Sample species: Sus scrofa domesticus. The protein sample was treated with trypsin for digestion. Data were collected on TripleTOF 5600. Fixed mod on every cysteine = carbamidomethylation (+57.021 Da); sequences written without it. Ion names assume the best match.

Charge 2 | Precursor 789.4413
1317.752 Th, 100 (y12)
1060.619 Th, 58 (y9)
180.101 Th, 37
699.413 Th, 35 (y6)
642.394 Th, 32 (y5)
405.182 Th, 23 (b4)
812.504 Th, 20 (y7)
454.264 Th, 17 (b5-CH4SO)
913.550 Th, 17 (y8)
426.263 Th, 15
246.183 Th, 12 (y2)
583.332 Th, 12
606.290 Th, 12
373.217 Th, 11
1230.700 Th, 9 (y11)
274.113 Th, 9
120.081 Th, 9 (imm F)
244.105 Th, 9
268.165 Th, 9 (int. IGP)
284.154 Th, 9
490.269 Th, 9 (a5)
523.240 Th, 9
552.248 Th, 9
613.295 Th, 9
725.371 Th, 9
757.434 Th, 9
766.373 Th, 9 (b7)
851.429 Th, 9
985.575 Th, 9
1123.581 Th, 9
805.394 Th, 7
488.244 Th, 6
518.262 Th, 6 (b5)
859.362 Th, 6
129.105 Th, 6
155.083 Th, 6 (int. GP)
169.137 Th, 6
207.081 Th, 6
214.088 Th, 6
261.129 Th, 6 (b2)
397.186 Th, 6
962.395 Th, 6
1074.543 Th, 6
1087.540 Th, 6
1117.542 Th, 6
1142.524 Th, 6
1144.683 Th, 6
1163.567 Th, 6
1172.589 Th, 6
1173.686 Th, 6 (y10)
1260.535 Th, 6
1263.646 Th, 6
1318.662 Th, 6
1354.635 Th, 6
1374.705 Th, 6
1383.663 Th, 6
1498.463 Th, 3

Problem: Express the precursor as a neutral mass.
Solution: The calculation (m/z − 1.00728) × 2 returns 1576.868 Da.

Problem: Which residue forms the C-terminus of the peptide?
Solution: Lysine [K].

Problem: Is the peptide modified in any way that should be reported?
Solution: Yes, this peptide carries oxidation on M2.

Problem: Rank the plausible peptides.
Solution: IM[Oxidation]SGIFTIGPLWVK (prob. 0.99)

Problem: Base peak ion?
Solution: m/z 1317.752 is labelled y12, which refers to the last 12 residues (SGIFTIGPLWVK), charge 1+.